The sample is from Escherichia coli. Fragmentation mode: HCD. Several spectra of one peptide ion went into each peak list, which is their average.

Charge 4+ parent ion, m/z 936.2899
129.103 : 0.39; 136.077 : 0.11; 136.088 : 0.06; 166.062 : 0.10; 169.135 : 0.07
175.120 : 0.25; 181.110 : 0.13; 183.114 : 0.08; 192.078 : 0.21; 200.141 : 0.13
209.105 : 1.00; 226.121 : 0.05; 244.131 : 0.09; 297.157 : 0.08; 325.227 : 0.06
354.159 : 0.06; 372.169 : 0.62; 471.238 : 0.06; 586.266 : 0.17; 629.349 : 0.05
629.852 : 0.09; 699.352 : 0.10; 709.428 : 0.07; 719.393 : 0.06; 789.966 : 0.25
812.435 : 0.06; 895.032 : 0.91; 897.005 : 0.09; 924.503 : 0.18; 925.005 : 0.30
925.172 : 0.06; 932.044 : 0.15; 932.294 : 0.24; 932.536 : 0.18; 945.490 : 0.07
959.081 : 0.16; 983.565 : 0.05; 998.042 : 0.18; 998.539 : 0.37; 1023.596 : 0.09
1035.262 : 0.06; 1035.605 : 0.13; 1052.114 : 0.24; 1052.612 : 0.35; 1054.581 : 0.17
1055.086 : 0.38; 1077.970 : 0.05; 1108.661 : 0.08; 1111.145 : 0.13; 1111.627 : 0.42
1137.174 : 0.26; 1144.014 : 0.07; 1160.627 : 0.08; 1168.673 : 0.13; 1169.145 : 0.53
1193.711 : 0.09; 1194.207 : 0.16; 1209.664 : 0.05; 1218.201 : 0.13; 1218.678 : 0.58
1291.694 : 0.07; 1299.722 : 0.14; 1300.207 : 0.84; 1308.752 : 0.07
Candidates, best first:
  QVSPVKGVYAVEVLGLGEKPLPGVANIGTRPTVAGIR 90%
Elemental formula: C169H285N47O48; Matched intensity: 36%; Bond coverage: 12 of 36; Protein match: Bifunctional riboflavin kinase/FMN adenylyltransferase (ribF, P0AG40); Protein positions: 217-253; Protein's organism: Escherichia coli
Fragment matches: imm Y = 136.08, y1 = 175.12, a2 = 200.14, b3-H2O = 297.16, int PVK = 325.23, b12++ = 629.35, y16++ = 789.97, y18++ = 895.03, parent-NH3++++ = 932.04, parent-NH3++++ iso1 = 932.29, parent-NH3++++ iso2 = 932.54, y19++ = 959.08, y20++ = 1023.60, y31+++ = 1035.26, y31+++ iso1 = 1035.61, y21++ = 1052.11, y21++ iso1 = 1052.61, y32+++ = 1077.97, y22++ = 1108.66, b11-NH3 = 1111.63, y23++ = 1137.17, y24++ = 1193.71, y24++ iso1 = 1194.21, y13-NH3 = 1308.75